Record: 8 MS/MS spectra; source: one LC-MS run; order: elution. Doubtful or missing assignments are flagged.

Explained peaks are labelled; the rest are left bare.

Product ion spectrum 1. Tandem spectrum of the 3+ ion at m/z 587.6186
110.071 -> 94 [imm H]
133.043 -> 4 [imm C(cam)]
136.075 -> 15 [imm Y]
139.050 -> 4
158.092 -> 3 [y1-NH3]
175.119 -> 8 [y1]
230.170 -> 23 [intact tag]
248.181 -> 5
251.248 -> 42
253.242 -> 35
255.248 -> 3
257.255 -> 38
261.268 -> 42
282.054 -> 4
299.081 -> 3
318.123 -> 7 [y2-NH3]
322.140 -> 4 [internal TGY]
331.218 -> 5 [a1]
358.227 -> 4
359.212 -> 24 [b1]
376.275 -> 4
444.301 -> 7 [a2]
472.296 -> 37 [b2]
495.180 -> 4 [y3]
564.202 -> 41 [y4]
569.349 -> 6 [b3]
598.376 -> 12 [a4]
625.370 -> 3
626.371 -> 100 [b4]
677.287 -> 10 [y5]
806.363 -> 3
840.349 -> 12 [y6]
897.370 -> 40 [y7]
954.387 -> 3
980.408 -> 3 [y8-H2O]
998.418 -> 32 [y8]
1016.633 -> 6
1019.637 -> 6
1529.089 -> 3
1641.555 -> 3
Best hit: [+229.1629]-ELPGHTGYLS[-18.0106]C[+57.0215]C[+57.0215]R, 0.90
Calculated monoisotopic mass: 1759.8337 Da
Backbone bonds with an ion: 11 of 12
Source protein: Guanine nucleotide-binding protein G(I)/G(S)/G(T) subunit beta-1 (MGAL_10B085388, A0A8B6ERM7)
Order not fixed by the main ion series: none

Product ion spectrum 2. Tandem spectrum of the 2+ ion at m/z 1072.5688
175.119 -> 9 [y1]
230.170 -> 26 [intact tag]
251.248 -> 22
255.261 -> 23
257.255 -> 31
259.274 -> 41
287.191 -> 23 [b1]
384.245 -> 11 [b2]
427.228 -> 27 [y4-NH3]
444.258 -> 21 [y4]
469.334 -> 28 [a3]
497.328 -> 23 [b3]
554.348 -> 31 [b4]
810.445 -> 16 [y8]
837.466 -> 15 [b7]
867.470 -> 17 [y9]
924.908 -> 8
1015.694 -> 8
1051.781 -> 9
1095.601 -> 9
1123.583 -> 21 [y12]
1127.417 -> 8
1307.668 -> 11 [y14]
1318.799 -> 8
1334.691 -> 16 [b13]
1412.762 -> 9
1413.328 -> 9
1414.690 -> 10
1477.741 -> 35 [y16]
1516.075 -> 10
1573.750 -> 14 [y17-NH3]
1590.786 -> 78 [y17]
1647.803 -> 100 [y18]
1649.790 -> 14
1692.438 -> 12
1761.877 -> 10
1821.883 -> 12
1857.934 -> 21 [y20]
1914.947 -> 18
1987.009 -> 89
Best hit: [+229.1629]-GPLGP[+15.9949]P[+15.9949]GPSGQAGPP[+15.9949]GVP[+15.9949]GVR, 0.70 or none of these, 0.30

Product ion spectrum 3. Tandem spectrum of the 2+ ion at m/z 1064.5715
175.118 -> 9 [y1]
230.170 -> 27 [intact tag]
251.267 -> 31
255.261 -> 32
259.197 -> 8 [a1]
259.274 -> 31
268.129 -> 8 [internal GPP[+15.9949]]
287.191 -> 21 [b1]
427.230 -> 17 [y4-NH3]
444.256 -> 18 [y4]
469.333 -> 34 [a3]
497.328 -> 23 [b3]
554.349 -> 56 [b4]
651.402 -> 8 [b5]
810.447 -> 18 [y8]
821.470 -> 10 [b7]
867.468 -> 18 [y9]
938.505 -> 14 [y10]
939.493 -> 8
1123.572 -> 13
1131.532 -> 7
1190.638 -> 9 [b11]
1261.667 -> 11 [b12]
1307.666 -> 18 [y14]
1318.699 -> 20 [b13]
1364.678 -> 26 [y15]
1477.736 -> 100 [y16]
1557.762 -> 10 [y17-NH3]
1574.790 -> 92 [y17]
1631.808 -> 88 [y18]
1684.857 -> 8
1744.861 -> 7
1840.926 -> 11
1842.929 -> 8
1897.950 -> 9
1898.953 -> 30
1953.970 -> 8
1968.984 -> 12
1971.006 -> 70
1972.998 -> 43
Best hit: [+229.1629]-GPLGPP[+15.9949]GPSGQAGPP[+15.9949]GVP[+15.9949]GVR, 0.70 or none of these, 0.30

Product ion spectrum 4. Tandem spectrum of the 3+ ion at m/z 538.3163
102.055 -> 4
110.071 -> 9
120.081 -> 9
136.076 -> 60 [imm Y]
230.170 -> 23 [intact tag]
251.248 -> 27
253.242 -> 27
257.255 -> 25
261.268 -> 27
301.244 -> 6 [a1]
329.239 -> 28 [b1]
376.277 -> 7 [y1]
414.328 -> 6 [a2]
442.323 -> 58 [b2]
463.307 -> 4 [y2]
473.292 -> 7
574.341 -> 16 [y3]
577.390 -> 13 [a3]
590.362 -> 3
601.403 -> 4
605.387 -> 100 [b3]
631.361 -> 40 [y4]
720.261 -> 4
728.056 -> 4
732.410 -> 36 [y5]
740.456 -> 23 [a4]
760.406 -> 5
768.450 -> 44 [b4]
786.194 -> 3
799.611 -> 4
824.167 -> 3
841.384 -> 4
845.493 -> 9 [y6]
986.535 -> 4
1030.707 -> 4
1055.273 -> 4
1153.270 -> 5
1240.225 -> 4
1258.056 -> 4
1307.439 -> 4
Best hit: [+229.1629]-VIYYITGE[-18.0106]SK[+229.1629], 0.70 or [+229.1629]-VIYYITGES[-18.0106]K[+229.1629], 0.15 or none of these, 0.15
Too few site-determining ions to place the modification firmly.

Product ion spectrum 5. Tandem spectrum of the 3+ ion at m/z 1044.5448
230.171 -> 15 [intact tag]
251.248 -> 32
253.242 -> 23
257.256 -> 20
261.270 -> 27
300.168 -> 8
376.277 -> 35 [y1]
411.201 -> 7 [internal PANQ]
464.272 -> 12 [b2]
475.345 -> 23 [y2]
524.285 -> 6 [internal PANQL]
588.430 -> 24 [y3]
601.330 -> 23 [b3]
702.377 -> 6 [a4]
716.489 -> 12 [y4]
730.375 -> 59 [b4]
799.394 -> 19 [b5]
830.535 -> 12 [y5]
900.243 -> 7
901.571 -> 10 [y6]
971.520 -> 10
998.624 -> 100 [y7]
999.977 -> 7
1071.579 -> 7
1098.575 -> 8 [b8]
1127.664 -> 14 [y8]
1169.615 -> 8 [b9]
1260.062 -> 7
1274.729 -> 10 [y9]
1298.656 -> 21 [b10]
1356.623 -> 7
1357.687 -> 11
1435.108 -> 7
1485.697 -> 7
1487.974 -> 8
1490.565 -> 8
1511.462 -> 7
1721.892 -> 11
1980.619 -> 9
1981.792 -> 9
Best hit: [+229.1629]-AYHES[-18.0106]LSVAEITNAC[+57.0215]FEPANQLVK[+229.1629], 0.50 or [+229.1629]-AYHESLS[-18.0106]VAEITNAC[+57.0215]FEPANQLVK[+229.1629], 0.35 or none of these, 0.15
Too few site-determining ions to place the modification firmly.

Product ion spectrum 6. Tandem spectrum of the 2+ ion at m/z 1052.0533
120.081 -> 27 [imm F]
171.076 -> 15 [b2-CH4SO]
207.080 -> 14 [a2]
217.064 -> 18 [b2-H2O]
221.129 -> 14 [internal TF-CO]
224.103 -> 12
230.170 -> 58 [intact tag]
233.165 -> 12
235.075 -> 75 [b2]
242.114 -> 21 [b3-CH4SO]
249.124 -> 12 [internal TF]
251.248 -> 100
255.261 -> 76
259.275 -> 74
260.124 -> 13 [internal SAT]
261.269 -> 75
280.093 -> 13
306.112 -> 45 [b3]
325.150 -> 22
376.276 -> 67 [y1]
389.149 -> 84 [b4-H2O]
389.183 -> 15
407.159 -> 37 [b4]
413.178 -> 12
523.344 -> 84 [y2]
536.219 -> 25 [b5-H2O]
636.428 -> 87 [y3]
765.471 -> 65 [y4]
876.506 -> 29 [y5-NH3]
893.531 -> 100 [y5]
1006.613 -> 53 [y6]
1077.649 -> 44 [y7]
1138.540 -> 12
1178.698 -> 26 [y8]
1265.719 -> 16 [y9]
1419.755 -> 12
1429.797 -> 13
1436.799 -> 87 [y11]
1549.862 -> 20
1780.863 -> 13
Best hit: M[+15.9949]SATFIGNSTAIQELFK[+229.1629], 0.50 or M[+15.9949]SATFIGNSTAIQEIFK[+229.1629], 0.50
Mass alone cannot separate the I and L versions.

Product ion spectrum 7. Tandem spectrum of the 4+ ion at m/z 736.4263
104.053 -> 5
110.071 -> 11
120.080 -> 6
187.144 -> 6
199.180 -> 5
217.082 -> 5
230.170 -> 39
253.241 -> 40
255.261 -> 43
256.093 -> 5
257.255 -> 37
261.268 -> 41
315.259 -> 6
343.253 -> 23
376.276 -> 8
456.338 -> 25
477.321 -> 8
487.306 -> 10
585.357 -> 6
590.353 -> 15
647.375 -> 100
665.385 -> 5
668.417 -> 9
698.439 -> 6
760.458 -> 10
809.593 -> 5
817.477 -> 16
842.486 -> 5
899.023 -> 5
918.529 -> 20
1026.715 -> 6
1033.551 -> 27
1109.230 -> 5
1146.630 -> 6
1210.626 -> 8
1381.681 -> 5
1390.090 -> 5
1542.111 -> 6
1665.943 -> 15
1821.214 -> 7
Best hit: none found

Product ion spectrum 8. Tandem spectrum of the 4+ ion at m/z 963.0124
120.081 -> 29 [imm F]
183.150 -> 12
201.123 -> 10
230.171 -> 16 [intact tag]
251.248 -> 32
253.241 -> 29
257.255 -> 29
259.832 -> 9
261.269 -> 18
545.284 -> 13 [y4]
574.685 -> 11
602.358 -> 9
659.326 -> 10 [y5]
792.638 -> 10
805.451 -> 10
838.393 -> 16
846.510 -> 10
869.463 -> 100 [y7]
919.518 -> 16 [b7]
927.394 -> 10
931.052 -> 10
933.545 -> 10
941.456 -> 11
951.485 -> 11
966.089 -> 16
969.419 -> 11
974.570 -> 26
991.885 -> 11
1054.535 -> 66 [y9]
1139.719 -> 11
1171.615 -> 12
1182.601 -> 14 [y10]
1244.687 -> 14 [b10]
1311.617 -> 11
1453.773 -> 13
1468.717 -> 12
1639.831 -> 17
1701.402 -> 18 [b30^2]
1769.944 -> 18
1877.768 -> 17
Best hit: VFNGSGK[+229.1629]PIDRGPPVLAEDFLDIQGQPINPWSR, 0.90
Calculated monoisotopic mass: 3848.0212 Da
Backbone bonds with an ion: 8 of 32
Source protein: Vacuolar proton pump subunit B (MGAL_10B038217, A0A8B6E240)
Order not fixed by the main ion series: V1-K7, P8-D10, R11-I23, G25-Q26, P27-I28, W31-R33

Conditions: Species of origin: Mytilus galloprovincialis. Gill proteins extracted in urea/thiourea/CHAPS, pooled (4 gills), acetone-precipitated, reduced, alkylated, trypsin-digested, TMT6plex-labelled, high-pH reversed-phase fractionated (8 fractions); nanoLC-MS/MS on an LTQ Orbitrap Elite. Recorded for this sample: run type: fraction series; material: gills; mixed conditions: control, solvent control (acetone) and TDCPP 10 µg/L at 7 and 28 days; extract: high pH reversed-phase peptide fraction; fraction: fraction 6. The protein sample was treated with trypsin for digestion. Instrument used: LTQ Orbitrap Elite.